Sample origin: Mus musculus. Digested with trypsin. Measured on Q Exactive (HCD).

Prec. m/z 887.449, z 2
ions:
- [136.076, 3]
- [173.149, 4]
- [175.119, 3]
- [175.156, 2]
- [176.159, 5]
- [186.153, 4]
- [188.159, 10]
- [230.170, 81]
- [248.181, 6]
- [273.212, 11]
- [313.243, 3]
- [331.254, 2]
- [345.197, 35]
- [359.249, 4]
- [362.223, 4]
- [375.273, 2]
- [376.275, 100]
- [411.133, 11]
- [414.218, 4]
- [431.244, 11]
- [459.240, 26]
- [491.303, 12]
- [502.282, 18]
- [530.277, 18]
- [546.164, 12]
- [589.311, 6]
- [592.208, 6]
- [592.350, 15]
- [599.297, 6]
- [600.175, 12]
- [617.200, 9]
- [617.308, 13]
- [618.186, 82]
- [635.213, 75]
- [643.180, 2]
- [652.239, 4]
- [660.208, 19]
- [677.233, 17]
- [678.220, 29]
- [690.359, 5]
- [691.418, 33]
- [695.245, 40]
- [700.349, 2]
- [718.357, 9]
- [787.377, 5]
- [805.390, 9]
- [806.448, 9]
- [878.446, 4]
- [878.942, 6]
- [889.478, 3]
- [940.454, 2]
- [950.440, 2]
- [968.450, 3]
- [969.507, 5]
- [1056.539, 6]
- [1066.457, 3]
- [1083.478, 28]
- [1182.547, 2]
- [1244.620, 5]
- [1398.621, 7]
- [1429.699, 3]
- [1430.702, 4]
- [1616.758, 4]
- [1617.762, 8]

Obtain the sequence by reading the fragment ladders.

For the precursor at m/z 887.449 in charge state 2+, the neutral mass is 1772.883 Da.

Beginning at water plus a proton (19.018), read the y ions from the C-terminus:
y1 376.275: +357.257 = K(+229.16)
y2 491.303: +115.028 = D
y3 592.350: +101.047 = T
y4 691.418: +99.068 = V
y5 806.448: +115.030 = D
y6 969.507: +163.059 = Y
y7 1056.539: +87.032 = S
y9 1244.620: +188.081 = a gap that may be G + M, or S + T (this step gives no order)
y11 1429.699: +185.079 = a gap that may be A + N, or G + Q (this step gives no order)
From the final y ion to the whole peptide (MH+): 344.19 = possibly D, after taking off the terminal +229.16

b ladder, starting at 1.007 for a proton, read from the N-terminus:
b1 345.197: +344.190 = possibly D, after taking off the terminal +229.16
b2 459.240: +114.043 = N
b3 530.277: +71.037 = A
b4 617.308: +87.031 = S
b5 718.357: +101.049 = T
b6 805.390: +87.033 = S
b7 968.450: +163.060 = Y
b8 1083.478: +115.028 = D
b9 1182.547: +99.069 = V
b11 1398.621: +216.074 = a gap that may be D + T, or E + S (this step gives no order)
The gap from the last b ion to the whole peptide (MH+, less water) is 357.26, which corresponds to K(+229.16)

Result: <344.190>NASTSYDVTDK(+229.16), incomplete where a mass is shown.

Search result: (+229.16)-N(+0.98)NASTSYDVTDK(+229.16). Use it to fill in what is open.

344.190: (+229.16)-N(+0.98), 344.190 by calculation
Calculated mass 1772.883 Da; observed 1772.883 Da.

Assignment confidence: confident, 99%
Labelled peaks: 376.28 y1, 491.30 y2, 592.35 y3, 691.42 y4, 806.45 y5, 969.51 y6, 1056.54 y7, 1244.62 y9, 1429.70 y11, 345.20 b1, 459.24 b2, 530.28 b3, 617.31 b4, 718.36 b5, 805.39 b6, 968.45 b7, 1083.48 b8, 1182.55 b9, 1398.62 b11, 359.25 y1-NH3, 599.30 b4-H2O, 700.35 b5-H2O, 787.38 b6-H2O, 950.44 b7-H2O, 1066.46 b8-NH3, 431.24 a2, 502.28 a3, 589.31 a4, 690.36 a5, 940.45 a7, 878.45 parent-H2O++, 878.94 parent-NH3++, 136.08 Y immonium, 230.17 whole tag, 1430.70 y11 M+1